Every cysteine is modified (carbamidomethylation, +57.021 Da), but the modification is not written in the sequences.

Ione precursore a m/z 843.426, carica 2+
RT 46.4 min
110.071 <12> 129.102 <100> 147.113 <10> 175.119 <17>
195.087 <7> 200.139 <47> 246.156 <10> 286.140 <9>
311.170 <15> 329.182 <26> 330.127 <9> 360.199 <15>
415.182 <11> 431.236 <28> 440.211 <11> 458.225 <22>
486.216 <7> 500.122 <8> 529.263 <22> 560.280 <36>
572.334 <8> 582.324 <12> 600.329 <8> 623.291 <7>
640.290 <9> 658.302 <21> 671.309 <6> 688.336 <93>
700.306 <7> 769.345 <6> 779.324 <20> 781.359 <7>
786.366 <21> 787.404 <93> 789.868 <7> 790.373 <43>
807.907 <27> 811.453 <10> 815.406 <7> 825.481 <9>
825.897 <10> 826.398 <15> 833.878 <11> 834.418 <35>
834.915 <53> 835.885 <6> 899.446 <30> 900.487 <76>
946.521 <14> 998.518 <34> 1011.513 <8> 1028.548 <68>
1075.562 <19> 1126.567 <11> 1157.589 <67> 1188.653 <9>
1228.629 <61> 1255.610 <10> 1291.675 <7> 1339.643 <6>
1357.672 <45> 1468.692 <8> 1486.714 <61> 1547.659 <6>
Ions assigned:
y1	175.12
y2	246.16
y3	360.20
y4	431.24
y5	560.28
y6	688.34
y7	787.40
y8	900.49
y9	1028.55
y10	1157.59
y11	1228.63
y12	1357.67
y13	1486.71
y14(2+)	807.91
b2	200.14
b3	329.18
b4	458.23
b5	529.26
b6	658.30
b7	786.37
b8	899.45
b9	998.52
b10	1126.57
b11	1255.61
y6-NH3	671.31
y9-NH3	1011.51
y13-H2O	1468.69
b3-H2O	311.17
b4-H2O	440.21
b6-H2O	640.29
parent-H2O(2+)	834.42
parent-NH3(2+)	834.92
Sequence: AKEEAEQLVQEANAR
Chance of being right: 99%
PTMs: none | Elemental formula: C69H116N22O27 | Explained intensity: 72% | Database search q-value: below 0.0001 | Source protein: Endonuclease MutS2 (mutS2, A0A412XQ18) | Protein positions: 584-598 | Precursor neutral mass: 1684.837 Da | Order not fixed by the main ion series: none

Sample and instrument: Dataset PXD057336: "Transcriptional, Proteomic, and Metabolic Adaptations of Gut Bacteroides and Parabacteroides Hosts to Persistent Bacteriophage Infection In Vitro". The digestion used trypsin. Precursors were fragmented using HCD; instrument: Orbitrap Exploris 480.